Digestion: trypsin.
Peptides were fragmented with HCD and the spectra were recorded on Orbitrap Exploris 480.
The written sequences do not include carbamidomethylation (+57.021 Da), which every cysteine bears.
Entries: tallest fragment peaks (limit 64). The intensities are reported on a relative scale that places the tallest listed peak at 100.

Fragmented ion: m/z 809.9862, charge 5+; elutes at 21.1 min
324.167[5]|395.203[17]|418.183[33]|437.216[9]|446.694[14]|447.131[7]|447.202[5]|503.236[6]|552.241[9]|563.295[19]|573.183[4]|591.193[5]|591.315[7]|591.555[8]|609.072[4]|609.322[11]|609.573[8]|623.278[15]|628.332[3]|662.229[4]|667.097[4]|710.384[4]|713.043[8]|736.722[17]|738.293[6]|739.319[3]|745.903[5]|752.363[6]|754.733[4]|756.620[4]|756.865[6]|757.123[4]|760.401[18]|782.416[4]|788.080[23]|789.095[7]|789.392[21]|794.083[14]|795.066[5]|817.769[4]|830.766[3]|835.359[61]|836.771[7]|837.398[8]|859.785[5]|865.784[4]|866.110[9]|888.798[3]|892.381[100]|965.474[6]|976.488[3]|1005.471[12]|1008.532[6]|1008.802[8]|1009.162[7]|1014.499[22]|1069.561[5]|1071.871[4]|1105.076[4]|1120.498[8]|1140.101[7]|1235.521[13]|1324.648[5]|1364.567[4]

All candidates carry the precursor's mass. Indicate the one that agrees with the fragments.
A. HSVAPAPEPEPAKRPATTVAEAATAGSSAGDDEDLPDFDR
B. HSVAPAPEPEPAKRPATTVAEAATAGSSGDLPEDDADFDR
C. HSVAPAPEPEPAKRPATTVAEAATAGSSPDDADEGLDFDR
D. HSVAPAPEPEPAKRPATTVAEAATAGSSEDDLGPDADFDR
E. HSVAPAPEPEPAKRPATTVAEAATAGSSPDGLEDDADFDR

Select D (HSVAPAPEPEPAKRPATTVAEAATAGSSEDDLGPDADFDR).

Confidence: 0.99
Annotated peaks: b3 = 324.17; b4 = 395.20; y7^2 = 418.18; y3 = 437.22; y8^2 = 446.69; y9^2 = 503.24; y4 = 552.24; b6 = 563.30; y5 = 623.28; b21^3 = 713.04; b22^3 = 736.72; b23^3 = 760.40; b8 = 789.39; b24^3 = 794.08; b25^3 = 817.77; y7 = 835.36; b26^3 = 836.77; b27^3 = 865.78; y8 = 892.38; y9 = 1005.47; b31^3 = 1014.50; y10 = 1120.50; b23^2 = 1140.10; y11 = 1235.52; y12 = 1364.57